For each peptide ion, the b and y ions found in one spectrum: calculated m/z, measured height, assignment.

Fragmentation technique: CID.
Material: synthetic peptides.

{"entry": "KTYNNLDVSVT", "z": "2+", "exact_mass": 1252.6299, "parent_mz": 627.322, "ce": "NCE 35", "data": [[219.134, 10, "y2"], [306.166, 14, "y3"], [405.234, 5, "y4"], [474.743, 10, "b8^2"], [518.259, 29, "b9^2"], [520.261, 10, "y5"], [567.793, 100, "b10^2"], [734.383, 19, "b6"], [849.410, 19, "b7"], [948.479, 81, "b8"], [1035.510, 48, "b9"], [1134.579, 14, "b10"]]}

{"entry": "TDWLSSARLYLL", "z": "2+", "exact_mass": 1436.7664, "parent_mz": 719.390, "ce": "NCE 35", "data": [[245.186, 7, "y2"], [403.161, 6, "b3"], [408.249, 3, "y3"], [418.255, 1, "y7^2"], [516.245, 7, "b4"], [518.313, 1, "y9^2"], [521.333, 4, "y4"], [597.301, 28, "b10^2"], [603.277, 9, "b5"], [611.353, 11, "y10^2"], [653.843, 100, "b11^2"], [668.867, 4, "y11^2"], [677.434, 6, "y5"], [690.309, 6, "b6"], [748.472, 5, "y6"], [761.346, 3, "b7"], [835.504, 7, "y7"], [917.448, 7, "b8"], [922.536, 18, "y8"], [1030.532, 14, "b9"], [1035.620, 5, "y9"], [1193.595, 34, "b10"], [1221.699, 2, "y10"], [1306.679, 2, "b11"]]}

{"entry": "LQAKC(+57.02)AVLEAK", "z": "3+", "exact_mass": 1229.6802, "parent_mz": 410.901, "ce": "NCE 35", "data": [[147.113, 1, "y1"], [218.150, 22, "y2"], [230.642, 3, "y4^2"], [242.150, 19, "b2"], [280.176, 2, "y5^2"], [301.160, 3, "b5^2"], [313.187, 4, "b3"], [336.679, 10, "b6^2"], [347.193, 5, "y3"], [386.213, 20, "b7^2"], [395.710, 4, "y7^2"], [441.282, 1, "b4"], [442.755, 4, "b8^2"], [459.758, 4, "y8^2"], [460.277, 48, "y4"], [495.276, 100, "y9^2"], [507.276, 14, "b9^2"], [542.795, 3, "b10^2"], [559.345, 38, "y5"], [630.382, 4, "y6"], [672.350, 6, "b6"], [771.418, 5, "b7"], [790.413, 4, "y7"]]}

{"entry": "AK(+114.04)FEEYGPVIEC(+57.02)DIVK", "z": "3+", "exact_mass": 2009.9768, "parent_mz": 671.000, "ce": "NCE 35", "data": [[246.181, 5, "y2"], [314.182, 6, "b2"], [359.265, 2, "y3"], [382.186, 3, "y6^2"], [438.728, 22, "y7^2"], [441.703, 2, "b6^2"], [461.251, 8, "b3"], [470.214, 5, "b7^2"], [474.292, 7, "y4"], [518.740, 14, "b8^2"], [536.789, 100, "y9^2"], [565.300, 41, "y10^2"], [568.275, 33, "b9^2"], [590.293, 7, "b4"], [624.817, 59, "b10^2"], [634.323, 32, "y5"], [646.831, 14, "y11^2"], [689.338, 10, "b11^2"], [711.353, 4, "y12^2"], [719.336, 14, "b5"], [763.365, 67, "y6"], [769.353, 4, "b12^2"], [775.874, 5, "y13^2"], [826.867, 7, "b13^2"], [849.408, 8, "y14^2"], [876.450, 59, "y7"], [882.399, 24, "b6"], [883.409, 29, "b14^2"], [932.943, 40, "b15^2"], [939.421, 33, "b7"], [975.518, 5, "y8"], [1072.571, 9, "y9"], [1129.592, 2, "y10"], [1135.542, 16, "b9"], [1248.626, 2, "b10"]]}

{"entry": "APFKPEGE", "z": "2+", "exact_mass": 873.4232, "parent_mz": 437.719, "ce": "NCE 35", "data": [[148.060, 2, "y1"], [169.097, 7, "b2"], [205.082, 3, "y2"], [316.166, 4, "b3"], [353.674, 12, "y6^2"], [402.200, 100, "y7^2"], [431.177, 64, "y4"], [559.272, 9, "y5"], [670.356, 5, "b6"], [706.341, 34, "y6"], [727.377, 4, "b7"], [803.393, 2, "y7"]]}

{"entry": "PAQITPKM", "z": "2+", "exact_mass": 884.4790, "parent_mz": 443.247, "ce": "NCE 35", "data": [[150.058, 17, "y1"], [169.097, 31, "b2"], [238.631, 2, "y4^2"], [278.153, 17, "y2"], [295.173, 2, "y5^2"], [297.156, 92, "b3"], [359.202, 11, "y6^2"], [368.721, 18, "b7^2"], [375.206, 100, "y3"], [394.720, 1, "y7^2"], [410.240, 53, "b4"], [476.254, 64, "y4"], [511.287, 66, "b5"], [589.338, 54, "y5"], [608.340, 16, "b6"], [717.396, 87, "y6"], [736.435, 23, "b7"], [788.433, 28, "y7"]]}

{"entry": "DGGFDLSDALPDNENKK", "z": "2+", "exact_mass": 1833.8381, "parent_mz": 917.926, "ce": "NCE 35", "data": [[377.146, 3, "b4"], [389.251, 3, "y3"], [479.254, 2, "y8^2"], [492.173, 4, "b5"], [514.772, 2, "y9^2"], [518.293, 3, "y4"], [572.286, 2, "y10^2"], [605.257, 5, "b6"], [615.802, 4, "y11^2"], [632.336, 16, "y5"], [672.344, 15, "y12^2"], [692.289, 6, "b7"], [729.857, 9, "y13^2"], [747.363, 10, "y6"], [803.391, 5, "y14^2"], [807.316, 9, "b8"], [831.902, 11, "y15^2"], [844.416, 100, "y7"], [844.874, 31, "b16^2"], [860.413, 67, "y16^2"], [878.353, 17, "b9"], [957.500, 17, "y8"], [991.437, 21, "b10"], [1028.537, 29, "y9"], [1088.490, 2, "b11"], [1143.564, 11, "y10"], [1203.516, 2, "b12"], [1230.596, 21, "y11"], [1317.559, 1, "b13"], [1343.680, 9, "y12"], [1446.602, 2, "b14"], [1458.707, 4, "y13"], [1560.645, 1, "b15"], [1688.740, 2, "b16"]]}

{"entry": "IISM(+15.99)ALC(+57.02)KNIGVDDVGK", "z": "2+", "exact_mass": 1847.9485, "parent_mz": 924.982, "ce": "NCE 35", "data": [[303.203, 11, "y3"], [401.719, 1, "y8^2"], [418.230, 14, "y4"], [458.740, 3, "y9^2"], [524.270, 1, "b9^2"], [532.280, 4, "b5"], [533.257, 14, "y5"], [580.812, 3, "b10^2"], [602.803, 5, "y11^2"], [632.325, 5, "y6"], [645.364, 6, "b6"], [658.857, 1, "b12^2"], [689.346, 29, "y7"], [694.864, 7, "y13^2"], [716.370, 3, "b13^2"], [768.381, 6, "y14^2"], [773.884, 2, "b14^2"], [802.430, 12, "y8"], [805.395, 7, "b7"], [811.897, 18, "y15^2"], [868.440, 9, "y16^2"], [916.473, 100, "y9"], [933.490, 2, "b8"], [1044.568, 12, "y10"], [1047.533, 6, "b9"], [1160.617, 16, "b10"], [1204.599, 13, "y11"], [1217.638, 2, "b11"], [1316.707, 7, "b12"], [1317.683, 13, "y12"], [1388.720, 6, "y13"], [1431.733, 10, "b13"], [1546.760, 7, "b14"], [1622.788, 1, "y15"], [1645.829, 4, "b15"]]}